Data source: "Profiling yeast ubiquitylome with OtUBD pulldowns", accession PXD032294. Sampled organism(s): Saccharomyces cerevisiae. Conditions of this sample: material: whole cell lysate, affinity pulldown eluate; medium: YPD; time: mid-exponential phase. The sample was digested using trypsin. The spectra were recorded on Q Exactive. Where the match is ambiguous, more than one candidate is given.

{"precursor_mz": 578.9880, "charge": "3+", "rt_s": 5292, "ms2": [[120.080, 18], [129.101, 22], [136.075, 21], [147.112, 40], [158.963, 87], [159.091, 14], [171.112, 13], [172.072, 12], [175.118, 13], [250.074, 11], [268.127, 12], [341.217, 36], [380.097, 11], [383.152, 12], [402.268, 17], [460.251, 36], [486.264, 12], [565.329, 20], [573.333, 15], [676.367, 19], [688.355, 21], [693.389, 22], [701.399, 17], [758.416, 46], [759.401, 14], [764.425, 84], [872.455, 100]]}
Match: RVTISGSGNVAQYAALK
Chance of being right: 99%
PTMs: none
Calculated monoisotopic mass: 1733.9424 Da
Share of listed intensity explained: 60%
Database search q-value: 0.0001
Measured neutral mass: 1733.942 Da
Residues whose order the peaks leave open: R1-G8, A14-L16
Annotated peaks:
y_1 +K: 147.112
y_4 +AAL: 402.268
y_5 +Y: 565.329
y_6 +Q: 693.389
y_7 +A: 764.425
b_8: 758.416
b_9 +N: 872.455
b_10^2+ +V: 486.264
y_1-H2O: 129.101
y_6-NH3: 676.367
b_2-NH3^2+: 120.080
internal VA: 171.112
internal GN: 172.072
Imm-Y: 136.075